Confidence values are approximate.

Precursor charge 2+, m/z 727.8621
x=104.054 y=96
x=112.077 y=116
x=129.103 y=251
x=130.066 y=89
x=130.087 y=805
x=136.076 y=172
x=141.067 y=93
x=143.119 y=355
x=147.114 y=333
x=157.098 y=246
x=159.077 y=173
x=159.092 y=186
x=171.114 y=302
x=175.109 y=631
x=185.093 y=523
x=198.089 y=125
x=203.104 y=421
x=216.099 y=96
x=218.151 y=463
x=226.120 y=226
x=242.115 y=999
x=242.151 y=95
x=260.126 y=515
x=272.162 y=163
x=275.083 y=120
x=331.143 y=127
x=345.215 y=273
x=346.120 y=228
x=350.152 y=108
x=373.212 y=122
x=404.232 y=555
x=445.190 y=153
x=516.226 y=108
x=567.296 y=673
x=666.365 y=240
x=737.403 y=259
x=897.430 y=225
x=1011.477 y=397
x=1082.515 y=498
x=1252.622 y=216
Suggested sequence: TTGLANC(cam)AVYWAK
P(correct): 99%
Other possibilities: none in contention
Elemental formula: C65H99N17O19S; Theoretical neutral mass: 1453.7024 Da; Mass error: +5.0 ppm; Share of listed intensity explained: 91%; Bond coverage: 11 of 12; Source protein: F1F0 ATP synthase subunit g (ATP20, Q59M30); Residues: 12-24; Precursor neutral mass: 1453.710 Da; Order not shown by the fragments: none
Ions assigned: 129.10 is y1-18, 130.09 is y1-17, 136.08 is immonium Y, 141.07 is internal TG-18, 143.12 is internal GL-28, 147.11 is y1, 159.08 is internal TG, 159.09 is immonium W, 171.11 is internal GL, 175.11 is a2, 185.09 is b2-18, 203.10 is b2, 218.15 is y2, 242.12 is b3-18, 242.15 is internal GLA, 260.13 is b3, 272.16 is internal TGL, 275.08 is internal NC(cam), 331.14 is internal C(cam)AV, 345.22 is a4, 346.12 is internal ANC(cam), 350.15 is internal YW, 373.21 is b4, 404.23 is y3, 445.19 is internal NC(cam)AV, 567.30 is y4, 666.37 is y5, 737.40 is y6, 897.43 is y7, 1011.48 is y8, 1082.52 is y9, 1252.62 is y11

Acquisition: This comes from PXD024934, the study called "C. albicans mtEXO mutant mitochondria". Sample organism: Candida albicans. Sample details: material: isolated mitochondria; extract: FASP trypsin digest. Proteolytic enzyme: trypsin. Measured on LTQ Orbitrap Elite (HCD).